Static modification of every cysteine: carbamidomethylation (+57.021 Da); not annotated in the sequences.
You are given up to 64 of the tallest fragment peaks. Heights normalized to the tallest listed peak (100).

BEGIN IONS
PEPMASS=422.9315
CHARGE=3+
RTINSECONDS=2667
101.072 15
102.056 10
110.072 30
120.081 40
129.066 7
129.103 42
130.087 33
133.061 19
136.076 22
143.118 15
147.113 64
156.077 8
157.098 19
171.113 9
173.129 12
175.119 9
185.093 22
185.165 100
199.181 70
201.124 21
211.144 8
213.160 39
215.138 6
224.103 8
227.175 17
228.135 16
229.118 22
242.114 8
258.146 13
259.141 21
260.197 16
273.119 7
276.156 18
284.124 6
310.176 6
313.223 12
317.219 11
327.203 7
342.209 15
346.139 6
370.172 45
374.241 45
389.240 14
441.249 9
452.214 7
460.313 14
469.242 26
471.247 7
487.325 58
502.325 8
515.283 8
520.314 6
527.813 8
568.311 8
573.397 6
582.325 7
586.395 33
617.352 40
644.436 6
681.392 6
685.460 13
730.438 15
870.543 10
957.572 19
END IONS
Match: VLPSGQVVLGGIK (prob. 50%); or VLPSGQVVLGGLK (prob. 50%)
The sequence fits with Ile and with Leu.
Neutral mass: 1265.773 Da
Marked peaks, taking the likeliest candidate: 101.072 [immonium Q], 129.103 [y1-H2O], 130.087 [y1-NH3], 147.113 [y1], 185.165 [a2], 213.160 [b2], 224.103 [int(PSG-H2O)], 228.135 [int(LGG)], 242.114 [int(PSG)], 260.197 [y2], 273.119 [int(SGQ)], 317.219 [y3], 327.203 [int(QVV)], 370.172 [int(PSGQ)], 374.241 [y4], 469.242 [int(PSGQV)], 487.325 [y5], 527.813 [y11++], 568.311 [int(PSGQVV)], 582.325 [b6], 586.395 [y6], 681.392 [b7], 685.460 [y7], 870.543 [y9], 957.572 [y10]

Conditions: The proteins had been digested by trypsin. The experiment used HCD for fragmentation.